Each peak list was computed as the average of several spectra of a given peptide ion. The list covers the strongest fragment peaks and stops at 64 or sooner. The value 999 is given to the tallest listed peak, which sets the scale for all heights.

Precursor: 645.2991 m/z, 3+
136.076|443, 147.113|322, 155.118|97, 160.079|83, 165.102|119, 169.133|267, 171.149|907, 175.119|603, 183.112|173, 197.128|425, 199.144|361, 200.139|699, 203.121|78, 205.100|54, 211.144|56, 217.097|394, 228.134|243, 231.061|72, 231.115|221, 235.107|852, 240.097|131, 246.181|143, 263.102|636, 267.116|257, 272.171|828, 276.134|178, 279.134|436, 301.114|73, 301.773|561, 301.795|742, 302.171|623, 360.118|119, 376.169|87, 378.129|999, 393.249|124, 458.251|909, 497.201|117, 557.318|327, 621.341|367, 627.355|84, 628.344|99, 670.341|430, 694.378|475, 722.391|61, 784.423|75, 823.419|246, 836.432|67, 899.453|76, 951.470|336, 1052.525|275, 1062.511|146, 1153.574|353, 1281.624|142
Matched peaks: {"y(1)+": 175.119, "y(2)+": 272.171, "y(3)+": 458.251, "y(4)+": 557.318, "y(5)+": 694.378, "y(6)+": 823.419, "y(7)+": 951.470, "y(8)+": 1052.525, "y(9)+": 1153.574, "y(10)+": 1281.624, "b(2)+": 263.102, "b(3)+": 378.129, "b(3)-H2O+": 360.118, "a(2)+": 235.107, "internal-DD": 231.061, "internal-FQ": 276.134}
Sequences that fit:
1) FDDFQQTTQEHVWPR, 99%
Chemical formula: C87H120N24O27 | Taxon: Escherichia coli | Order not fixed by the main ion series: F1-D2, F4-Q5

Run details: The biological source of the sample is Escherichia coli. Fragment ions were generated by HCD.